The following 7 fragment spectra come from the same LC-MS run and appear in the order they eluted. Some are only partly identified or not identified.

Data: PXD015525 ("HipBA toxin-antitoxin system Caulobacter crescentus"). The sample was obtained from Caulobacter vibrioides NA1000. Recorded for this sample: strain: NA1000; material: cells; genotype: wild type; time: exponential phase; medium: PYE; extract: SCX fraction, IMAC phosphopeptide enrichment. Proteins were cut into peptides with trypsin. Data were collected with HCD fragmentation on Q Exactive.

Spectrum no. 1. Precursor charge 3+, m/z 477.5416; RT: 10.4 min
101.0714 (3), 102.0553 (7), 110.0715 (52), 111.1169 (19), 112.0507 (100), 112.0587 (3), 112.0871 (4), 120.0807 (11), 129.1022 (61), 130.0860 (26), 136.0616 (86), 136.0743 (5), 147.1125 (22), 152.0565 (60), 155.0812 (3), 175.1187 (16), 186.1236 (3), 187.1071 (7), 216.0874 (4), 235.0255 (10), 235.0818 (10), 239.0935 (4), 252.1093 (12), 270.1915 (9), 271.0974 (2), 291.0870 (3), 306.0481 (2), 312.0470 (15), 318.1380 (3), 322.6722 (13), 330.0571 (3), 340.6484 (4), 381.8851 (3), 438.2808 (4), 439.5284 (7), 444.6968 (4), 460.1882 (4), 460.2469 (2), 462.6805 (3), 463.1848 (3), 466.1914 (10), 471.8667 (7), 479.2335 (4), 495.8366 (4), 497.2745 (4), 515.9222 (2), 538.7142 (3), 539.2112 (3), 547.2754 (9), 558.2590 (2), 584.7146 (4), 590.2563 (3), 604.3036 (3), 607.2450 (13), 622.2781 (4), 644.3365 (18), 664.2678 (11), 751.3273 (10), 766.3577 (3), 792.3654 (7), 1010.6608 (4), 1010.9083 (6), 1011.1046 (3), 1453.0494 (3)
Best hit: no peptide assigned

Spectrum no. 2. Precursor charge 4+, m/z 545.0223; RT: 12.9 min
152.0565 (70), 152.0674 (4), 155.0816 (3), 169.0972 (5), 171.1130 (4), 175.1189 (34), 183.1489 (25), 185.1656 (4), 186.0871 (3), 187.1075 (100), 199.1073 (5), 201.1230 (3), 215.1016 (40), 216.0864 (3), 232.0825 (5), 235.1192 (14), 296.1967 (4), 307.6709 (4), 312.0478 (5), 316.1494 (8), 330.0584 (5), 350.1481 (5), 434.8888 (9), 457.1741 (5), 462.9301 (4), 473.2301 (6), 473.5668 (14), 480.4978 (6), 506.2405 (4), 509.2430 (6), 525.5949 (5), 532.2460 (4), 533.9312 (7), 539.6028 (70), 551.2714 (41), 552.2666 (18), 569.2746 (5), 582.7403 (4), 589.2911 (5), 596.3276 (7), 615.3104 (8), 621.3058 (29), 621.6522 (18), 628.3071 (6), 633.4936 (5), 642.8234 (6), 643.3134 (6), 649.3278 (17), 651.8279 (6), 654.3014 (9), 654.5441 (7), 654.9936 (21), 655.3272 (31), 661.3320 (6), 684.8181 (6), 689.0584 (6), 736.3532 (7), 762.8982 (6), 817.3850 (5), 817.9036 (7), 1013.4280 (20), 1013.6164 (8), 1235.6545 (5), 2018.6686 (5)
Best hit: not identified

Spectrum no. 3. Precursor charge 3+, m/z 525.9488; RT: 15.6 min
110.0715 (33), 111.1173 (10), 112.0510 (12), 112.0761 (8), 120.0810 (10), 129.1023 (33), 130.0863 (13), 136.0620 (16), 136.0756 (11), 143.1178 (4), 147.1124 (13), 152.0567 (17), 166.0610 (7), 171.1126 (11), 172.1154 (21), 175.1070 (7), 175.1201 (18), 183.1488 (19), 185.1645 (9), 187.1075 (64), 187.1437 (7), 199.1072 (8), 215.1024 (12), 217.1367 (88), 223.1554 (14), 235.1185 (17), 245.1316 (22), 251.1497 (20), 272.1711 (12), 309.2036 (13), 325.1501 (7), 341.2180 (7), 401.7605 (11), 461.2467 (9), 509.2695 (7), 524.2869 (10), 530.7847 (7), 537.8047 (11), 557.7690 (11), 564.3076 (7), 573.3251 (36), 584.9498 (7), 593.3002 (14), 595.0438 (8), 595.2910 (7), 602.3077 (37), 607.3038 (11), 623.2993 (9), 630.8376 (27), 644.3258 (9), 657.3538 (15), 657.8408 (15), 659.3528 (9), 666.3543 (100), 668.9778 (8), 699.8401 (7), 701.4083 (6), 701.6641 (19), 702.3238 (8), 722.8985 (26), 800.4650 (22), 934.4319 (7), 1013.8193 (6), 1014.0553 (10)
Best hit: MLADASGVSGDRLRK (confidence 90%)
Ions assigned: 129.1023 = y1-H2O, 130.0863 = y1-NH3, 147.1124 = y1, 217.1367 = a2, 245.1316 = b2, 537.8047 = y10 2+, 573.3251 = y11 2+, 630.8376 = y12 2+, 657.3538 = y13-H2O 2+, 657.8408 = y13-NH3 2+, 666.3543 = y13 2+, 722.8985 = y14 2+

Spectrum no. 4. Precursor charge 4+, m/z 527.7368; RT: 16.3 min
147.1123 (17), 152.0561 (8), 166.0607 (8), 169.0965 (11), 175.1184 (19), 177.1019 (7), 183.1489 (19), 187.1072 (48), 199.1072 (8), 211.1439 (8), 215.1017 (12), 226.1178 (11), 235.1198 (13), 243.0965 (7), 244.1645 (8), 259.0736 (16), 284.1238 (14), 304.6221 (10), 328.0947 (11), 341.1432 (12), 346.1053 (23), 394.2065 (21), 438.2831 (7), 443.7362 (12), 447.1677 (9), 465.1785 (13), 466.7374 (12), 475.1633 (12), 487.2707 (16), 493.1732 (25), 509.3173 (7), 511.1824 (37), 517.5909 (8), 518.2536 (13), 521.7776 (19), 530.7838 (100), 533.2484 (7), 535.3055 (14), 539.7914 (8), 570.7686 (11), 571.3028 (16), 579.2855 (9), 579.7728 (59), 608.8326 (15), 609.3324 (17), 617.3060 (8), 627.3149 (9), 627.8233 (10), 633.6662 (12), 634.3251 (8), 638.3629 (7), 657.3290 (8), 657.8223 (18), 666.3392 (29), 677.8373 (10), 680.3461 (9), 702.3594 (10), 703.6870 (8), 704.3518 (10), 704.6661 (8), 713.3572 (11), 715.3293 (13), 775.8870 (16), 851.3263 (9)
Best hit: EM(ox)SFPADGVSGAT(ph)RAPGPHK (confidence 85%) / EM(ox)SFPADGVS(ph)GATRAPGPHK (confidence 5%)
Localization is not certain.
Ions assigned (best match): 147.1123 = y1, 169.0965 = int(PA), 187.1072 = int(VS), 226.1178 = int(APG), 235.1198 = int(PH), 259.0736 = b2-H2O, 284.1238 = int(PAD), 341.1432 = int(PADG), 346.1053 = b3-H2O, 487.2707 = y10-H3PO4 2+, 493.1732 = b4-H2O, 511.1824 = b4, 530.7838 = y11-H3PO4 2+, 533.2484 = y16 3+, 535.3055 = y5, 570.7686 = y11-H2O 2+, 579.7728 = y11 2+, 608.8326 = y13-H3PO4 2+, 609.3324 = y13-H3PO4 2+ iso1, 657.8223 = y13 2+, 666.3392 = y14-H3PO4 2+, 715.3293 = y14 2+, 851.3263 = b8

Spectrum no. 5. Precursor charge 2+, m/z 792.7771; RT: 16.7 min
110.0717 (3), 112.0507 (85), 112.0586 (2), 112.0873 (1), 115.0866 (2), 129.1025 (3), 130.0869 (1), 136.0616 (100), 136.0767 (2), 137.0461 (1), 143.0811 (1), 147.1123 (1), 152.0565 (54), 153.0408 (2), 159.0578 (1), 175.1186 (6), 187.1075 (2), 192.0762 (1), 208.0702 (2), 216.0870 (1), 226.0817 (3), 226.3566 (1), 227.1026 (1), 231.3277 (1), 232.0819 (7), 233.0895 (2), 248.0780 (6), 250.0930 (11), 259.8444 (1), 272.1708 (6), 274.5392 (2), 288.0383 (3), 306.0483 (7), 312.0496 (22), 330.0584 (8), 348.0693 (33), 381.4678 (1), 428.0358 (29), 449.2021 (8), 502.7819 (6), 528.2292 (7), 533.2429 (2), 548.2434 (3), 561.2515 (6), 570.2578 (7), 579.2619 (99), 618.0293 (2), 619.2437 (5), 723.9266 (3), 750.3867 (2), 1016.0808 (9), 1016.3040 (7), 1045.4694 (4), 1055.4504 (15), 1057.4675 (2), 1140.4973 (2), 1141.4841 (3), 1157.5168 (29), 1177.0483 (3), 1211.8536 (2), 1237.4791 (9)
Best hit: not identified

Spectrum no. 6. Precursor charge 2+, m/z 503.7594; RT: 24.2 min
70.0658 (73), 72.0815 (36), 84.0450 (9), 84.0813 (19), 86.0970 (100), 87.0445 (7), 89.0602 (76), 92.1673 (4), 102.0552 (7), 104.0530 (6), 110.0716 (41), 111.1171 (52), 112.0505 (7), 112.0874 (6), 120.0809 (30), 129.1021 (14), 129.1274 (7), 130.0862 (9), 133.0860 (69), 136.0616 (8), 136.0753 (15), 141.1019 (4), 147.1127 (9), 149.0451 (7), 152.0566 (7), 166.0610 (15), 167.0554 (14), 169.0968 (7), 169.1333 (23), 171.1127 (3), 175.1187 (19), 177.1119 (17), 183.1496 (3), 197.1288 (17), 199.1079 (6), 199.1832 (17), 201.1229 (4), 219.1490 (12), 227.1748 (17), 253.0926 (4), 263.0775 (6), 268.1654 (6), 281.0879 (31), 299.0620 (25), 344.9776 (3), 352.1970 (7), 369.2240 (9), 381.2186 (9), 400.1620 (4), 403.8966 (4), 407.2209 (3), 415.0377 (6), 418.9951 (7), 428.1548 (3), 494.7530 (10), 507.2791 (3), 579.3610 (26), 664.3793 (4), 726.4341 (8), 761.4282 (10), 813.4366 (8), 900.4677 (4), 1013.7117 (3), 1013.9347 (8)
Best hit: no peptide assigned

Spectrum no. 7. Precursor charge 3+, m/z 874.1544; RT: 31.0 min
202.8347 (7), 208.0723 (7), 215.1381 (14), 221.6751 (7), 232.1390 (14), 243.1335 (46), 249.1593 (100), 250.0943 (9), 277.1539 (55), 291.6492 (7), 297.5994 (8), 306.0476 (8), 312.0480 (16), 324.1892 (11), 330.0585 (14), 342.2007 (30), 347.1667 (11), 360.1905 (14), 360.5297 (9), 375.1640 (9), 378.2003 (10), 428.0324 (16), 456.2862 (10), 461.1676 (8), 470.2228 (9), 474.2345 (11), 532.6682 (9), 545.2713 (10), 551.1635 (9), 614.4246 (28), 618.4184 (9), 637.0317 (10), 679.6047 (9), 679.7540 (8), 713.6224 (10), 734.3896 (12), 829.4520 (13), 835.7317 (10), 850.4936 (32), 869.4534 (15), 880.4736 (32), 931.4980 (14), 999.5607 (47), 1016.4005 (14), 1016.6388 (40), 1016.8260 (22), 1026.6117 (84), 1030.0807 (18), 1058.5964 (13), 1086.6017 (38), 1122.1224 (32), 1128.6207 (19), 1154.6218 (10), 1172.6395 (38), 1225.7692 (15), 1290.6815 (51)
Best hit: YLTAGGPYVATGMIAKPSLDGLLALK (confidence 60%)
Ions assigned: 249.1593 = a2, 277.1539 = b2, 360.1905 = b3-H2O, 375.1640 = int(GGPY), 378.2003 = b3, 456.2862 = y9-H2O 2+, 470.2228 = int(PSLDG), 545.2713 = b6-H2O, 614.4246 = y6, 1026.6117 = y10, 1086.6017 = y22 2+, 1122.1224 = y23 2+, 1172.6395 = y24 2+